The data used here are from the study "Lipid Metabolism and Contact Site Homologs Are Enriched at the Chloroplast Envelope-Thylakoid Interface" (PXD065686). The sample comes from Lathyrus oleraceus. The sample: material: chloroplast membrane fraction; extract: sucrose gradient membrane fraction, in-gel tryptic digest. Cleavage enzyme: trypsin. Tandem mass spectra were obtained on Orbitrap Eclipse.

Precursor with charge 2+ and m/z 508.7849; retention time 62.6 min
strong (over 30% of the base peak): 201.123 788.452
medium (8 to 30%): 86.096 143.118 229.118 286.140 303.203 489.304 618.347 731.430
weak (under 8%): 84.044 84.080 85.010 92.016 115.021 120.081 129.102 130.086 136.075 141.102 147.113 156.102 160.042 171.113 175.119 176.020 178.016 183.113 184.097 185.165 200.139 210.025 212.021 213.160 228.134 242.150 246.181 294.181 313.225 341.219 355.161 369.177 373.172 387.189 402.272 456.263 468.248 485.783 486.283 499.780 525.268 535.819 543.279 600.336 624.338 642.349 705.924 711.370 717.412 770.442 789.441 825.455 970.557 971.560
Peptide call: DLGLESVGVK (prob. 99%)
Chemical formula: C44H77N11O16
Calculated mass: 1015.5550 Da
Precursor error: +0.3 ppm
Share of listed intensity explained: 74%
Cleavages seen: 8 of 9
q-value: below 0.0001
Neutral mass: 1015.555 Da
Stretches of unproven order: D1-L2
Explained peaks: 84.044 -> imm(E-H2O); 84.080 -> imm(K-NH3); 86.096 -> imm(L/I); 129.102 -> y1-H2O; 130.086 -> y1-NH3; 143.118 -> internal LG-CO; 147.113 -> y1; 171.113 -> internal LG; 201.123 -> a2; 229.118 -> b2; 246.181 -> y2; 286.140 -> b3; 303.203 -> y3; 373.172 -> internal ESVG; 387.189 -> internal GLES; 402.272 -> y4; 489.304 -> y5; 499.780 -> prec-H2O 2+; 600.336 -> y6-H2O; 618.347 -> y6; 731.430 -> y7; 770.442 -> y8-H2O; 788.452 -> y8